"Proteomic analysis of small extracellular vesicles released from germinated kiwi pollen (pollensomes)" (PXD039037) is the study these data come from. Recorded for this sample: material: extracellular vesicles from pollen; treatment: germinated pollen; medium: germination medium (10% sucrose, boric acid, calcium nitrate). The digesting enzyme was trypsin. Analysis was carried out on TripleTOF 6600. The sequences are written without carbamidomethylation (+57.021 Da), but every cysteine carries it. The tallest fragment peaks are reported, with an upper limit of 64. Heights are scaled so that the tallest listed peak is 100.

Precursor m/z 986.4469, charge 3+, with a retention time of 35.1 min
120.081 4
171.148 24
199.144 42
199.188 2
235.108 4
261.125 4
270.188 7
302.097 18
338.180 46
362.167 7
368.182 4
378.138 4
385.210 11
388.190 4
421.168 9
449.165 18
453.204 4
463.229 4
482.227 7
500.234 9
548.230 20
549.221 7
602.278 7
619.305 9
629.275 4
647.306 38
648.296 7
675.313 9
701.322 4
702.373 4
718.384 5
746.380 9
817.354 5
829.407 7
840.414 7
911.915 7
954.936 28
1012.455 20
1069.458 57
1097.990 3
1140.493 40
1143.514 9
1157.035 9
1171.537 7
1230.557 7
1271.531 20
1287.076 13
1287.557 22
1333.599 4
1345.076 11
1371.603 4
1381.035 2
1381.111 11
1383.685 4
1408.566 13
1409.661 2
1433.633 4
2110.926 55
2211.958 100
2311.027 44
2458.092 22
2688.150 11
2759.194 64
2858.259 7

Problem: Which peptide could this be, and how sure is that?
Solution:
1) VVADDFVTSDSGTGVVHMAPAFGEDDYR, probability 0.99

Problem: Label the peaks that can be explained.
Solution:
120.081 → Imm-F
171.148 → a2
199.144 → b2
302.097 → int. ADD
338.180 → y2
385.210 → b4
449.165 → int. ADDF
453.204 → y3
482.227 → b5-H2O
500.234 → b5
619.305 → a6
647.306 → b6
746.380 → b7
829.407 → b8-H2O
954.936 → y18++
1012.455 → y19++
1069.458 → y9
1097.990 → y21-NH3++
1140.493 → y10
1271.531 → y11
1287.076 → y24++
1333.599 → b14-H2O
1371.603 → y26-NH3++
2110.926 → y20
2211.958 → y21
2311.027 → y22
2458.092 → y23
2688.150 → y25
2759.194 → y26
2858.259 → y27

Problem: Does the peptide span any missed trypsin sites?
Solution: Zero.

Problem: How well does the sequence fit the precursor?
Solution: Since the calculated m/z is 986.4468, the error works out to +0.1 ppm.

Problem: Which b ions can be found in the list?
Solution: b2, b4, b5, b6 and b7.